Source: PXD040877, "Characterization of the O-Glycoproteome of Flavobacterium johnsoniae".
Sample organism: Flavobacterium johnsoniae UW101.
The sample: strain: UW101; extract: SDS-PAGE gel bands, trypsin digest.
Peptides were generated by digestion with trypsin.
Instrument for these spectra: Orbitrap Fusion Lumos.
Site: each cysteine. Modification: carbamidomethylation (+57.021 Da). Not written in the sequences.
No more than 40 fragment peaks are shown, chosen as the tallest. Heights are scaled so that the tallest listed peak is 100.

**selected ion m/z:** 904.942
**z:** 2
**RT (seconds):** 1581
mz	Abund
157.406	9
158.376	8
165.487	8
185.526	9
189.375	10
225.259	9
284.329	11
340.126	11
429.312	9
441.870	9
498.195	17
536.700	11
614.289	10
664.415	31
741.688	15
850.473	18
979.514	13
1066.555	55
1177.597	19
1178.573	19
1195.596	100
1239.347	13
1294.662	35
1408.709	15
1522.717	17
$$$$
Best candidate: ASQNNVESEADFTLRK, 90%
Modifications: none; Elemental formula: C75H121N23O29; Matched intensity: 69%; Bond coverage: 7 of 15; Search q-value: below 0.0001; Source protein: YD repeat protein (Fjoh_0606, A5FMC0); Species: Flavobacterium johnsoniae; Precursor neutral mass: 1807.869 Da
Fragment annotation: 664.415 (y5) | 850.473 (y7) | 979.514 (y8) | 1066.555 (y9) | 1195.596 (y10) | 1294.662 (y11) | 1408.709 (y12) | 614.289 (b6) | 1177.597 (y10-H2O) | 1178.573 (y10-NH3) | 498.195 (b5-NH3)